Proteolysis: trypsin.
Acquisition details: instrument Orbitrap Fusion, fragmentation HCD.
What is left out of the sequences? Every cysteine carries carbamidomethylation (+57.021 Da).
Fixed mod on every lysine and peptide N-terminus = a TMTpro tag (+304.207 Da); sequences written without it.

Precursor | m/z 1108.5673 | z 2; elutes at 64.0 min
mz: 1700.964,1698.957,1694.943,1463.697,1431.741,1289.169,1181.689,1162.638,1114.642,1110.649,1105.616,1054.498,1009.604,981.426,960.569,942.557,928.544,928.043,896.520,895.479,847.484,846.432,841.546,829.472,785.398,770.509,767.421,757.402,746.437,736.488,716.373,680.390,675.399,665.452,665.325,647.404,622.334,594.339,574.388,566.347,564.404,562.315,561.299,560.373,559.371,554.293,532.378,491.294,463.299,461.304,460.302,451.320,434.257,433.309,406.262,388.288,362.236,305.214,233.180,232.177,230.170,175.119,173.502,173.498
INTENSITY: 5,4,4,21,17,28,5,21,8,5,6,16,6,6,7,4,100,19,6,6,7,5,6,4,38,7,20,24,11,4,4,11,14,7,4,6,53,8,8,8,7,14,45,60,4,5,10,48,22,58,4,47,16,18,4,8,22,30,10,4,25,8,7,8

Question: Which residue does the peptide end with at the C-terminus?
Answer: K, that is, lysine.

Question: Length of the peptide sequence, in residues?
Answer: 14 residues long.

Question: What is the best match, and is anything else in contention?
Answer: WMYPGDGPLQSNDK (confidence 99%)

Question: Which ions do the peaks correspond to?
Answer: 451.320: y1+, 566.347: y2+, 680.390: y3+, 767.421: y4+, 895.479: y5+, 1105.616: y7+, 1162.638: y8+, 1431.741: y11+, 716.373: y11++, 491.294: b1+, 622.334: b2+, 785.398: b3+, 1054.498: b6+, 433.309: y1-H2O+, 463.299: a1+, 594.339: a2+, 757.402: a3+, 305.214: cleaved tag

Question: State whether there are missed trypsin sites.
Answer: Zero.

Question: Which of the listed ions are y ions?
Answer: y1, y2, y3, y4, y5, y7, y8 and y11.